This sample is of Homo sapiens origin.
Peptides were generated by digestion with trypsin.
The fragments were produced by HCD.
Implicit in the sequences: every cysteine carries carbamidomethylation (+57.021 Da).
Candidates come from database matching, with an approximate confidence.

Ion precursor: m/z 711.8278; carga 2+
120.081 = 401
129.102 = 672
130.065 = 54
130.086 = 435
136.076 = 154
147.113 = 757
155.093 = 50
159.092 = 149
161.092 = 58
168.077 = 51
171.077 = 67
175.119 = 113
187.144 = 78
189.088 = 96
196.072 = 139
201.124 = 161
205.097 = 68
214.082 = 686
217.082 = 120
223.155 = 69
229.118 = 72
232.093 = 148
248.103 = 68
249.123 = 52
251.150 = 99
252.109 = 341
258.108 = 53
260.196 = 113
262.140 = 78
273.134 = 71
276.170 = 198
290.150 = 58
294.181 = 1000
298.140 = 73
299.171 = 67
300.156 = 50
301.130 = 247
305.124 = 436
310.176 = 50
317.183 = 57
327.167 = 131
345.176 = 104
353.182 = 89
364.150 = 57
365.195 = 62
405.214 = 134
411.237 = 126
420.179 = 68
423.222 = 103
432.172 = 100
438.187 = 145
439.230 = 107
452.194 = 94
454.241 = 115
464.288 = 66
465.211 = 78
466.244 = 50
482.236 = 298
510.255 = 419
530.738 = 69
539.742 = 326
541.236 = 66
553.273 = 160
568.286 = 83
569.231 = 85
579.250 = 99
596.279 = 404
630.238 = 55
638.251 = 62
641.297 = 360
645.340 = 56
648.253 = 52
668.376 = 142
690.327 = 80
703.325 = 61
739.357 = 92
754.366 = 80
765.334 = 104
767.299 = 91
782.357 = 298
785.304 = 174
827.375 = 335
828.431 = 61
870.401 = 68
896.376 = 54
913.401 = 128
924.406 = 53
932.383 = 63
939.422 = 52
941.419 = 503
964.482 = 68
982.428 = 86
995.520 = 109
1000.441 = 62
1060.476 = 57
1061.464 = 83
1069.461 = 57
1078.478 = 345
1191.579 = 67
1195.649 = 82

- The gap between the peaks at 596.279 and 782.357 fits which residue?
  Subtraction gives 186.078, which matches the residue mass of tryptophan (W) (186.079).

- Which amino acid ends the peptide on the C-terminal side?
  Lysine, written K.

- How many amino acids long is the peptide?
  Residue count: 11.

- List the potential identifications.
  (carb)-STLHNWMSEFK
Confidence: firm, 99%
Other possibilities: none close

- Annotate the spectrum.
  120.08 [immonium F]; 129.10 [y1-H2O]; 130.09 [y1-NH3]; 147.11 [y1]; 159.09 [immonium W]; 189.09 [int(SE-CO)]; 214.08 [b2-H2O]; 217.08 [int(SE)]; 223.16 [int(LH-CO)]; 232.09 [b2]; 251.15 [int(LH)]; 252.11 [int(HN)]; 273.13 [int(NW-CO)]; 276.17 [y2-H2O]; 294.18 [y2]; 301.13 [int(NW)]; 317.18 [a3]; 327.17 [b3-H2O]; 345.18 [b3]; 364.15 [int(SEF)]; 365.20 [int(LHN)]; 405.21 [y3-H2O]; 423.22 [y3]; 432.17 [int(NWM)]; 438.19 [int(HNW)]; 454.24 [a4]; 466.24 [int(TLHN)]; 482.24 [b4]; 510.26 [y4]; 530.74 [y8-H2O²⁺]; 539.74 [y8²⁺]; 568.29 [a5]; 569.23 [int(HNWM)]; 579.25 [b5-NH3]; 596.28 [b5]; 641.30 [y5]; 754.37 [a6]; 765.33 [b6-NH3]; 782.36 [b6]; 827.38 [y6]; 896.38 [b7-NH3]; 913.40 [b7]; 941.42 [y7]; 982.43 [b8-H2O]; 1060.48 [y8-H2O]; 1078.48 [y8]

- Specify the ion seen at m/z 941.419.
  m/z 941.419 is labelled y7, which refers to the last 7 residues (NWMSEFK), charge 1+.

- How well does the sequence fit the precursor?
  theoretical_mz=711.8272; error=+0.9 ppm.

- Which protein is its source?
  SWI/SNF-related matrix-associated actin-dependent regulator of chromatin subfamily A member 5 (SMARCA5, O60264), residues 239 to 249.

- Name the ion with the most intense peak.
  At m/z 294.181 the ion is y2, which denotes the last 2 residues (FK), charge 1+.